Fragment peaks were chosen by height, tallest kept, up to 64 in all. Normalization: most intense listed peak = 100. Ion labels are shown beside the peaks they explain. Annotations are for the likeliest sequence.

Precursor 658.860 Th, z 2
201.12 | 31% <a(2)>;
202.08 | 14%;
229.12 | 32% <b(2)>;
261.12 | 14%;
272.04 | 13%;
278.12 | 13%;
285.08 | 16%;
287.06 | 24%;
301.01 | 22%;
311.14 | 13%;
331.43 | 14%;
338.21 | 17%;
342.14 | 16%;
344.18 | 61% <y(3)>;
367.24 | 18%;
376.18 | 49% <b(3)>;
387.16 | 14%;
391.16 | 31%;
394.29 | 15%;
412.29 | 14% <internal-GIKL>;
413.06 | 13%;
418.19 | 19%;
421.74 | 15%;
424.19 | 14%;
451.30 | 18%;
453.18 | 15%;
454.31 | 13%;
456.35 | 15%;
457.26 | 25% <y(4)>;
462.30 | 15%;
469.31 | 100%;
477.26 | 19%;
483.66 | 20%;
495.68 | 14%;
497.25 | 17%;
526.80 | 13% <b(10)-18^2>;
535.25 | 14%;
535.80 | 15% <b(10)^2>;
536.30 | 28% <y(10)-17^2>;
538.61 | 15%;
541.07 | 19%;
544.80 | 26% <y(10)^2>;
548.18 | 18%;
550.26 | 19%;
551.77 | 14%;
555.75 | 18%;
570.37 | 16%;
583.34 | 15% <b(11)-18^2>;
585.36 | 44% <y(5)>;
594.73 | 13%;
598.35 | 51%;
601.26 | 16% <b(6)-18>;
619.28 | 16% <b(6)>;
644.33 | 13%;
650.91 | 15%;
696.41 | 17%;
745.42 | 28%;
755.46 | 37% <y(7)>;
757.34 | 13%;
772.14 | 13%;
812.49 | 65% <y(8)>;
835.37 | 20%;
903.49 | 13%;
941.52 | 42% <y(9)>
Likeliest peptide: DLFEGGIKLPLD (prob. 99%)
PTMs: none; Chemical formula: C61H97N13O19; Calculated monoisotopic mass: 1315.7024 Da; Bond coverage: 9 of 11; Measured neutral mass: 1315.705 Da

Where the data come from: Instrument = timsTOF Pro.